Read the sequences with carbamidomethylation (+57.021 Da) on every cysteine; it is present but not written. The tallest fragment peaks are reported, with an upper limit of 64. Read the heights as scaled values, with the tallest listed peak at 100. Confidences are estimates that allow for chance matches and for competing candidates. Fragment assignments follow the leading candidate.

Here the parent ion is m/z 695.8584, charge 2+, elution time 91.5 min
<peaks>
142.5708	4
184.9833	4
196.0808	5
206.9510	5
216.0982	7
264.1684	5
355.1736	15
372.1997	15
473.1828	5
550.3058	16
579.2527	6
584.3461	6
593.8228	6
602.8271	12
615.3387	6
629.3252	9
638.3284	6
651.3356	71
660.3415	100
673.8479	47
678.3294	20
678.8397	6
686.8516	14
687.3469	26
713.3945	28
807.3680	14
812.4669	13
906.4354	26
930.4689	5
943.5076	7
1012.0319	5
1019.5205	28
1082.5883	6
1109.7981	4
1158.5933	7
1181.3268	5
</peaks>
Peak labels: 579.2527 y5, 678.3294 y6, 807.3680 y7, 906.4354 y8, 1019.5205 y9, 216.0982 b2, 372.1997 b3, 713.3945 b6, 812.4669 b7, 943.5076 b8, 550.3058 b9^2, 593.8228 b10^2, 651.3356 b11^2, 1158.5933 y10-17, 355.1736 b3-17, 1082.5883 b9-17, 686.8516 precursor-18^2, 687.3469 precursor-17^2
Candidate: TNRIVEVMRSDA
ID confidence: high
Mods: none; Backbone bonds with an ion: 10 of 11; Source protein: Uncharacterized protein LOC113495989 isoform X1 (LOC113495989, A0A7E5VRB3); Location: 1813-1824; Order taken from the database: T1-N2

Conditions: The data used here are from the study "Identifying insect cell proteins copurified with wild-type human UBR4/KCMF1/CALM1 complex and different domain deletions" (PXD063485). Source organism: Trichoplusia ni. Conditions of this sample: strain: High Five cells; material: purified recombinant human UBR4/KCMF1/CALM1 complex with copurified insect proteins; extract: HisTrap affinity and size-exclusion purification. The enzyme used for digestion was Asp-N. The spectra come from Orbitrap Exploris 480, and fragmentation was by HCD.